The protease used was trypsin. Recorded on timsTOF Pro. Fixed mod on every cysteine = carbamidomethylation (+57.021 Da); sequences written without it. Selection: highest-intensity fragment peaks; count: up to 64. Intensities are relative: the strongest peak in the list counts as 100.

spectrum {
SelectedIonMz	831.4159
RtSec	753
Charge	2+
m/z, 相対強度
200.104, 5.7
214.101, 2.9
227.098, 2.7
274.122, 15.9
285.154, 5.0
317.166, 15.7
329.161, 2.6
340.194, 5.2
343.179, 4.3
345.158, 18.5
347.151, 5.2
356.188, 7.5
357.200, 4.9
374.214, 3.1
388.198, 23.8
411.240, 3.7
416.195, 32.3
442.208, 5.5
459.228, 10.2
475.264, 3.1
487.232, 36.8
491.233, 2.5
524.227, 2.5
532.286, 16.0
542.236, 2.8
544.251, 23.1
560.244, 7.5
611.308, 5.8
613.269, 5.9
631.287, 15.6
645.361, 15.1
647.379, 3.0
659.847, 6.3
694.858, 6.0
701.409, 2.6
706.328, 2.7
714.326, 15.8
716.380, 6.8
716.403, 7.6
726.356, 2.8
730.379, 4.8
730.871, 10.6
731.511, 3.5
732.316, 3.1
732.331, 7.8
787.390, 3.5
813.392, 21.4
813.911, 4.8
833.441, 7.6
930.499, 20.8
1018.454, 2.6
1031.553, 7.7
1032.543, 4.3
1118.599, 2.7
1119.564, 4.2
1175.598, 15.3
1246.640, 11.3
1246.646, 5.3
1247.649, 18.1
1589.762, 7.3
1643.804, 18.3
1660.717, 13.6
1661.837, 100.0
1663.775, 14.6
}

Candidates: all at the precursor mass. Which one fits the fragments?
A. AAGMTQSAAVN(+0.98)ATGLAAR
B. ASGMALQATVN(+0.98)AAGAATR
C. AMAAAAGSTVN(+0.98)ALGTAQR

C; AMAAAAGSTVN(+0.98)ALGTAQR. How many b and y ions does each candidate match? 2 for A, 1 for B and 18 for C.

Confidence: 98%
Fragment assignments:
- 487.232: b6
- 416.195: b5
- 388.198: a5
- 544.251: b7
- 813.392: b10-H2O
- 930.499: y9
- 345.158: b4
- 532.286: y5
- 274.122: b3
- 714.326: b9-H2O
- 317.166: a4
- 631.287: b8
- 1175.598: y12
- 645.361: y6
- 1246.640: y13
- 732.331: b9
- 1031.553: y10
- 716.403: y7
- 694.858: y15^2
- 613.269: b8-H2O
- 200.104: int(AQ)
- 285.154: int(AAAA)
- 730.379: y16^2
- 787.390: y17-NH3^2
- 374.214: y3
- 475.264: y4